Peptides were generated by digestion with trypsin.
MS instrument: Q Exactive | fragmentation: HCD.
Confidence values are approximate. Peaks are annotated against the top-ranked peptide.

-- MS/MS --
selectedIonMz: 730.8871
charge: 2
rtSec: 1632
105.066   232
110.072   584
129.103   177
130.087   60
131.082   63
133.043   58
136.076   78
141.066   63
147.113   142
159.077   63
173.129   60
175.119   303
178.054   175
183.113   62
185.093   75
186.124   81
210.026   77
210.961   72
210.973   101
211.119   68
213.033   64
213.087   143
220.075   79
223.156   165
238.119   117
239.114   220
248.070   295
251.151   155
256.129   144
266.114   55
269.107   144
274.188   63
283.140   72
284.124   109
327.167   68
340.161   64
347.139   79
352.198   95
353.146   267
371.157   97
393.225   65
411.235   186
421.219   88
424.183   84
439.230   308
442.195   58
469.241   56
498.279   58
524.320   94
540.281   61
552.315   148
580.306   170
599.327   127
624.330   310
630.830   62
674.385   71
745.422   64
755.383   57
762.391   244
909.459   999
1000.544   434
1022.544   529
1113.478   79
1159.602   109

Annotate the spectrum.
175.119 -> y1 +R | 274.188 -> y2 +V | 498.279 -> y4 +SH | 599.327 -> y5 +T | 762.391 -> y6 +Y | 909.459 -> y7 +F | 1022.544 -> y8 +I | 1159.602 -> y9 +H | 580.306 -> y9^2 | 630.830 -> y10^2 +T | 439.230 -> b4 | 552.315 -> b5 +I | 183.113 -> b2-H2O | 421.219 -> b4-H2O | 173.129 -> a2 | 411.235 -> a4 | 524.320 -> a5 | 211.119 -> internal TH-CO | 223.156 -> internal HI-CO | 239.114 -> internal TH | 251.151 -> internal HI | 340.161 -> internal TTH | 352.198 -> internal THI | 110.072 -> immonium H | 136.076 -> immonium Y

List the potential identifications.
VTTHIFYTSHVR [0.99]

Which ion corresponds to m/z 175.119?
Ion y1 is the peak at m/z 175.119: the last residue (R), charge 1+.

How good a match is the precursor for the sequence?
The error is +1.7 ppm, given a calculated m/z of 730.8859.

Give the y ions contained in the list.
y1, y2, y4, y5, y6, y7, y8, y9 and y10.